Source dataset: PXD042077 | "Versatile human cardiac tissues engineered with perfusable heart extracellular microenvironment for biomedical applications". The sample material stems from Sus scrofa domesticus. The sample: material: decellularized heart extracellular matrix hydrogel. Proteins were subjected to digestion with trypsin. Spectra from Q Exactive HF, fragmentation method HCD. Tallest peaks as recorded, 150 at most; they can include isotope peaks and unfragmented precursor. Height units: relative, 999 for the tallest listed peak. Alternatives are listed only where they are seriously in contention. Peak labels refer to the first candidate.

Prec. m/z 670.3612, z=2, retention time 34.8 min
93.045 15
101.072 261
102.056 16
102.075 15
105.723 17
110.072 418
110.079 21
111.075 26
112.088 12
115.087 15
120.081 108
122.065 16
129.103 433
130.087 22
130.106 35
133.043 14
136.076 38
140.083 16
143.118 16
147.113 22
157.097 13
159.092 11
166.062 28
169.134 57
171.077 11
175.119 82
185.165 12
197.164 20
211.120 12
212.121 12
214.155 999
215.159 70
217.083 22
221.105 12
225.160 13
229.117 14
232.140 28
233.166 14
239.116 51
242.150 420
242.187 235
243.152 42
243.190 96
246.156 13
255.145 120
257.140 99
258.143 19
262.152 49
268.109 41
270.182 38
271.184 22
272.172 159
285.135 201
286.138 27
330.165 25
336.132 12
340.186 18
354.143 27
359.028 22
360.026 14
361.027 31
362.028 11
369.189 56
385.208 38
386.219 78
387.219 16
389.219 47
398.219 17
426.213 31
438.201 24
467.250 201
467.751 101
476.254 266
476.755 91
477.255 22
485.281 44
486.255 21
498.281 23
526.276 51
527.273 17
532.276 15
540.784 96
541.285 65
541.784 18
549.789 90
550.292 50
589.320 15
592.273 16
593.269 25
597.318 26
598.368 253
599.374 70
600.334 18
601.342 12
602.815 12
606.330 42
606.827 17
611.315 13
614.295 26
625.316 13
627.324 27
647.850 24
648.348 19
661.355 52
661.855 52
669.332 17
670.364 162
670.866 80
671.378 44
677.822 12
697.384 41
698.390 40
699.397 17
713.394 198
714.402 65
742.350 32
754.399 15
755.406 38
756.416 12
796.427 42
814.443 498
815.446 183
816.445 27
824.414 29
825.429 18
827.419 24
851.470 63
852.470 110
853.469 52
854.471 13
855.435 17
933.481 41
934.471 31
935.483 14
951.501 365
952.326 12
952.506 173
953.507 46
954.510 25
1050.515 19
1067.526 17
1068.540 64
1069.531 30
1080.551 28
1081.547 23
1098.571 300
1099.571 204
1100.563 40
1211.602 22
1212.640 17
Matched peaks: 101.072 -> a1 | 102.075 -> a1 M+1 | 110.072 -> Imm-H | 111.075 -> Imm-H M+1 | 112.088 -> Imm-R-NH3 | 120.081 -> Imm-F | 175.119 -> y1 | 211.120 -> int HT-CO | 214.155 -> a2 | 215.159 -> a2 M+1 | 217.083 -> int TD | 221.105 -> int HT-H2O | 229.117 -> int DL | 239.116 -> int HT | 242.150 -> b2 | 243.152 -> b2 M+1 | 255.145 -> y2-NH3 | 257.140 -> int FH-CO | 258.143 -> int FH-CO M+1 | 272.172 -> y2 | 285.135 -> int FH | 286.138 -> int FH M+1 | 330.165 -> int TDL | 336.132 -> int HTD-H2O | 354.143 -> int HTD | 369.189 -> y3-NH3 | 386.219 -> y3 | 387.219 -> y3 M+1 | 389.219 -> b3 | 398.219 -> int LFH | 467.250 -> y8-H2O^2+ | 467.751 -> y8-H2O^2+ M+1 | 476.254 -> y8^2+ | 476.755 -> y8^2+ M+1 | 477.255 -> y8^2+ M+2 | 485.281 -> y4 | 498.281 -> a4 | 526.276 -> b4 | 540.784 -> y9-H2O^2+ | 541.285 -> y9-H2O^2+ M+1 | 541.784 -> y9-H2O^2+ M+2 | 549.789 -> y9^2+ | 550.292 -> y9^2+ M+1 | 598.368 -> y5 | 599.374 -> y5 M+1 | 606.330 -> y10^2+ | 606.827 -> y10^2+ M+1 | 627.324 -> b5 | 661.355 -> prec-H2O^2+ | 661.855 -> prec-H2O^2+ M+1 | 670.364 -> prec^2+ | 670.866 -> prec^2+ M+1 | 713.394 -> y6 | 714.402 -> y6 M+1 | 742.350 -> b6 | 796.427 -> y7-H2O | 814.443 -> y7 | 815.446 -> y7 M+1 | 816.445 -> y7 M+2 | 855.435 -> b7 | 934.471 -> y8-NH3 | 951.501 -> y8 | 952.506 -> y8 M+1 | 953.507 -> y8 M+2 | 954.510 -> y8 M+3 | 1068.540 -> b9 | 1080.551 -> y9-H2O | 1081.547 -> y9-H2O M+1 | 1098.571 -> y9 | 1099.571 -> y9 M+1
Top candidate: (+57.02)-ALFHTDLVNPR (high)
Modified residues: carbamidomethylation on the N-terminus; Molecular formula: C60H94N18O17; Error: +2.5 ppm; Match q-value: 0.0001; Observed mass: 1338.708 Da; Stretches of unproven order: none